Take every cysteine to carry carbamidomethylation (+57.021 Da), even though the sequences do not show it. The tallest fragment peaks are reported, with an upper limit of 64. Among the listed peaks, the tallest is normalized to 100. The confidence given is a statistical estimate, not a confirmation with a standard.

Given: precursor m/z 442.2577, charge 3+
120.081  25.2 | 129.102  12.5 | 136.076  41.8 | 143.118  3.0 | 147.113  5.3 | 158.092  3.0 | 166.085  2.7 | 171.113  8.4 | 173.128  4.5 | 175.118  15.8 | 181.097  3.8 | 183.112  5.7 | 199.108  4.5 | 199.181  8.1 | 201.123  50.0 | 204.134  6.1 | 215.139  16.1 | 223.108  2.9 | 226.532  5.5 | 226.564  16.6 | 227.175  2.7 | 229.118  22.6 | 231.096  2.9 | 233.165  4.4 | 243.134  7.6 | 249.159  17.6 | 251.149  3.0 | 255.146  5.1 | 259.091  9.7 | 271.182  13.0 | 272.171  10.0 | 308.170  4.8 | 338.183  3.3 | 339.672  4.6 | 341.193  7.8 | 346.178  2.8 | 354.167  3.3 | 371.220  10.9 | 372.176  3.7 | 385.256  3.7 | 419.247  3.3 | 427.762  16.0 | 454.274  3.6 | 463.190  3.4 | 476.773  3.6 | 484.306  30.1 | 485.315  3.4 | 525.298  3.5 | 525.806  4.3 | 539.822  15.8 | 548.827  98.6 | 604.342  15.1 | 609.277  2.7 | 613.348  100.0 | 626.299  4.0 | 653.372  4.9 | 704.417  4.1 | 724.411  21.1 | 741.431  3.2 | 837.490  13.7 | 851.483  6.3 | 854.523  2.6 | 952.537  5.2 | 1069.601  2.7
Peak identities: 175.12 is y1; 272.17 is y2; 385.26 is y3; 271.18 is y4 2+; 741.43 is y6; 371.22 is y6 2+; 854.52 is y7; 427.76 is y7 2+; 484.31 is y8 2+; 548.83 is y9 2+; 613.35 is y10 2+; 229.12 is b2; 158.09 is y1-NH3; 255.15 is y2-NH3; 653.37 is y5-NH3; 724.41 is y6-NH3; 837.49 is y7-NH3; 419.25 is y7-NH3 2+; 539.82 is y9-H2O 2+; 604.34 is y10-H2O 2+; 201.12 is a2; 199.18 is int II-CO; 215.14 is int EI-CO; 227.18 is int II; 231.10 is int EE-CO; 243.13 is int EI; 259.09 is int EE; 354.17 is int EEI-H2O; 372.18 is int EEI
Shortlist: {"VEEIIAERLPR": "99%"}
Calculated monoisotopic mass: 1323.7510 Da; Precursor error: +0.2 ppm; Share of listed intensity explained: 68%; From protein: ABC transporter permease (CBS1_04835, A0ABX5QSH0); Neutral mass: 1323.751 Da; Residues whose order the peaks leave open: A6-E7

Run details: The origin of the sample is Fervidobacterium changbaicum. Sample details: strain: CBS-1; genome: CP026721. The digestion used trypsin. Spectra were acquired on Orbitrap Exploris 480.